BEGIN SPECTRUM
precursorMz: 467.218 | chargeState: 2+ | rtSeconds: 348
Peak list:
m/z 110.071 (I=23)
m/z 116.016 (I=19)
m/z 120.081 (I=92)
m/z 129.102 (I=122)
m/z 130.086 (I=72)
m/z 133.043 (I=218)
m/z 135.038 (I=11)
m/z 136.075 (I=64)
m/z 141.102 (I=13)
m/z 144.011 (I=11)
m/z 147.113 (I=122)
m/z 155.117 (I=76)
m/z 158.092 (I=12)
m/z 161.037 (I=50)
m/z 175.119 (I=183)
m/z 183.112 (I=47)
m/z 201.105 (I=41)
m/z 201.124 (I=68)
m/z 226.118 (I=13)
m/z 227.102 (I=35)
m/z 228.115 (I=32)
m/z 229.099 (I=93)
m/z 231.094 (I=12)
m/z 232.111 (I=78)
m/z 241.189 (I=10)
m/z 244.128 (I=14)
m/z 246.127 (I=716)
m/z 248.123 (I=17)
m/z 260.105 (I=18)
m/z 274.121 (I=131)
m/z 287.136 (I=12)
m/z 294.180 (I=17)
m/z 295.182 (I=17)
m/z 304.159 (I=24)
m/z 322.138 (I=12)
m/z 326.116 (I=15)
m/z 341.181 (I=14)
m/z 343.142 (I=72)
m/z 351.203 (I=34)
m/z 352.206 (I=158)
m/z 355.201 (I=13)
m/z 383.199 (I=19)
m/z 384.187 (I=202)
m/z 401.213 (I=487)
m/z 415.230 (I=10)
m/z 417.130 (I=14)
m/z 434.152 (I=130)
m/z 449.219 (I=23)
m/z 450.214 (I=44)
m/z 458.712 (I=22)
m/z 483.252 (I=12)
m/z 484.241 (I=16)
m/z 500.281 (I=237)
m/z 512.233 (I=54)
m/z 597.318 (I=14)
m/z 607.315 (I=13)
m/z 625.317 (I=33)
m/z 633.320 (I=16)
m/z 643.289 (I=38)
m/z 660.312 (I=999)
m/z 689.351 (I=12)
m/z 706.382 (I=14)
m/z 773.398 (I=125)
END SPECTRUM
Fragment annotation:
175.119 → y1 +R
304.159 → y2 +E
401.213 → y3 +P
500.281 → y4 +V
660.312 → y5 +C(cam)
773.398 → y6 +L
274.121 → b2 +C(cam)L
434.152 → b3 +C(cam)
158.092 → y1-NH3
287.136 → y2-NH3
383.199 → y3-H2O
384.187 → y3-NH3
483.252 → y4-NH3
643.289 → y5-NH3
133.043 → a1
246.127 → a2
227.102 → internal PE
232.111 → internal C(cam)V-CO
260.105 → internal C(cam)V
Candidate peptides:
#1 C(cam)LC(cam)VPER | very high
Modifications: carbamidomethylation on C1 and carbamidomethylation on C3
Chemical formula: C37H64N12O12S2
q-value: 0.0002
Neutral mass: 932.421 Da

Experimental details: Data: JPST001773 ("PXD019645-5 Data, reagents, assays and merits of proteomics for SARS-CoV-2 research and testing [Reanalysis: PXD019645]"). Proteins were digested with trypsin. Spectra from Orbitrap Fusion Lumos.